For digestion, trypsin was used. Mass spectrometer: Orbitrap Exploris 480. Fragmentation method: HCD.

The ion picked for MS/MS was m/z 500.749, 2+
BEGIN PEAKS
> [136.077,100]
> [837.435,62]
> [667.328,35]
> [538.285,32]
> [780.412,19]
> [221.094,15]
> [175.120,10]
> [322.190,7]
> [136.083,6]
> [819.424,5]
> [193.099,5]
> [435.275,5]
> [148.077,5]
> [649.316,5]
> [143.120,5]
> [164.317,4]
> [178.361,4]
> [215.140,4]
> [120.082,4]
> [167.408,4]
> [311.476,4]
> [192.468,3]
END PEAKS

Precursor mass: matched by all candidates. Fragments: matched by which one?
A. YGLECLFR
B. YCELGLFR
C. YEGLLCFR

The answer is A, YGLECLFR.

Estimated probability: 99%
Annotated peaks: {"136.077": "Imm-Y", "837.435": "y7", "667.328": "y5", "538.285": "y4", "780.412": "y6", "221.094": "b2", "175.120": "y1", "322.190": "y2", "819.424": "y7-H2O", "193.099": "a2", "435.275": "y3", "649.316": "y5-H2O", "120.082": "Imm-F"}